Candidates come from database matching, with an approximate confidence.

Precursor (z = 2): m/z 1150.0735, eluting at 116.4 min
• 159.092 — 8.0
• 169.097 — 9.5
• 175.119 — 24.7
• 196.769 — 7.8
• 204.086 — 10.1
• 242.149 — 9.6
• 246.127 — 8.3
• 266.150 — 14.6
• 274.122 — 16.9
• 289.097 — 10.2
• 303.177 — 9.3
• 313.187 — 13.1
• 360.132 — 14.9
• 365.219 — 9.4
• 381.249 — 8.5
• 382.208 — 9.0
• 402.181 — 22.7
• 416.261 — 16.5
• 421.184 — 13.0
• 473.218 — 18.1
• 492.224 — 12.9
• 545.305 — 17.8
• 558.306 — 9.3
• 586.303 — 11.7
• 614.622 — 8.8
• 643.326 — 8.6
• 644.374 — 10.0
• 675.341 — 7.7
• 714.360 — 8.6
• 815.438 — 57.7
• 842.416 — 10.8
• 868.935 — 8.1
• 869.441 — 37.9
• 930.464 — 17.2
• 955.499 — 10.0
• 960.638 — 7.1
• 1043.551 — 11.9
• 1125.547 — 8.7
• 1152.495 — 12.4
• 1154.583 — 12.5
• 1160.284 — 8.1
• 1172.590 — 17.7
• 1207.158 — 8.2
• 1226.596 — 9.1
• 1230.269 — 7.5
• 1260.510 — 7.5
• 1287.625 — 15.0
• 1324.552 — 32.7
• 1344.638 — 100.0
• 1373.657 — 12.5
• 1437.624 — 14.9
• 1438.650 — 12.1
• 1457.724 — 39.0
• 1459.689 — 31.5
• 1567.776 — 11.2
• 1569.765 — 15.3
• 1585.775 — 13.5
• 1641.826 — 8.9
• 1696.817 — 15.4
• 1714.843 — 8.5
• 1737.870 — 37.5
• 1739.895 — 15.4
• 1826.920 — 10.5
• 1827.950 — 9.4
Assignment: LAQC(cam)LQQIGDELDGNVELQR
Posterior probability: 99%
Modified residues: carbamidomethylation on C4
Calculated mass: 2298.1274 Da
Share of listed intensity explained: 56%
Ion assignments: 175.12 [y1], 303.18 [y2], 416.26 [y3], 545.31 [y4], 644.37 [y5], 815.44 [y7], 930.46 [y8], 1043.55 [y9], 1172.59 [y10], 1287.63 [y11], 1344.64 [y12], 1457.72 [y13], 1585.78 [y14], 1826.92 [y16], 313.19 [b3], 473.22 [b4], 586.30 [b5], 714.36 [b6], 842.42 [b7], 955.50 [b8], 1154.58 [y10-H2O], 1567.78 [y14-H2O], 1696.82 [y15-NH3], 558.31 [a5], 242.15 [int LQ], 246.13 [int C(cam)L-CO], 274.12 [int C(cam)L], 289.10 [int QC(cam)], 360.13 [int AQC(cam)], 402.18 [int QC(cam)L]

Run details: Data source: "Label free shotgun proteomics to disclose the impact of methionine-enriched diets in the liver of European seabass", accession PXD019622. The sample was prepared from Dicentrarchus labrax. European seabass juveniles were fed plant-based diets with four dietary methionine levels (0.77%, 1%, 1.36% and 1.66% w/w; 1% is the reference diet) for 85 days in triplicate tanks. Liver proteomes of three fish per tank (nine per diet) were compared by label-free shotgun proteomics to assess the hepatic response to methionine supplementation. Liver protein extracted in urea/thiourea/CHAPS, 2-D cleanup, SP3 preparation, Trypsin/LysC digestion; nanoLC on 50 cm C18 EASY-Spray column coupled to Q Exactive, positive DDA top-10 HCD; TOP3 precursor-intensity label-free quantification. Sample details: material: liver; time: 85 days of feeding. Peptides were generated by digestion with trypsin. Which instrument? Q Exactive.